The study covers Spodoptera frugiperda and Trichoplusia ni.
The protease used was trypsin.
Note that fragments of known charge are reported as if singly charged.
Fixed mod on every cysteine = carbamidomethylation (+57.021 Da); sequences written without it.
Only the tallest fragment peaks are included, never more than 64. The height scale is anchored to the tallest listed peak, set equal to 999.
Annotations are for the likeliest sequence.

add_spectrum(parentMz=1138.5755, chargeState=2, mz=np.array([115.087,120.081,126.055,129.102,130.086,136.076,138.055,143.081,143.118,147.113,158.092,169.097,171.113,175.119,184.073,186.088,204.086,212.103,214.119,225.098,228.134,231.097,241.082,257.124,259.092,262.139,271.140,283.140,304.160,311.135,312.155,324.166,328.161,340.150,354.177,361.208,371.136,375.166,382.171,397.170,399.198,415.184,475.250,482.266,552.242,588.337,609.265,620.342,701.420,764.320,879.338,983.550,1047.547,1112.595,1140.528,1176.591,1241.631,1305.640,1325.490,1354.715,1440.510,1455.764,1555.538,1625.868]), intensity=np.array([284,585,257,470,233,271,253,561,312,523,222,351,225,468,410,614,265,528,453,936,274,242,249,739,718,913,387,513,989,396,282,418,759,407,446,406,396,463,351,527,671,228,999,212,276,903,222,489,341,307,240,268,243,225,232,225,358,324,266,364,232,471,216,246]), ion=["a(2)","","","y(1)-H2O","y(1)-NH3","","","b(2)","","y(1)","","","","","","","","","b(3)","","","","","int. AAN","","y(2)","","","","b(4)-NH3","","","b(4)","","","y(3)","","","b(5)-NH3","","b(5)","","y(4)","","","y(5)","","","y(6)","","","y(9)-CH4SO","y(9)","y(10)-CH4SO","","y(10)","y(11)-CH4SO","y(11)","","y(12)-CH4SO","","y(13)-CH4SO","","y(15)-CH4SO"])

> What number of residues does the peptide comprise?
Length: 22 residues.

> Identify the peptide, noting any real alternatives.
AAANASTGLTLEEAM[+15.9949]QILNVDK
Match probability: 99%

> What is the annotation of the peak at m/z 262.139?
The annotation at m/z 262.139 is y(2), which stands for the last 2 residues (DK), charge 1+.

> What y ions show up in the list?
y1, y2, y3, y4, y5, y6, y9, y10 and y11.

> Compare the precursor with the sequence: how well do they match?
Taking 1138.5756 as the calculated m/z, the error equals -0.1 ppm.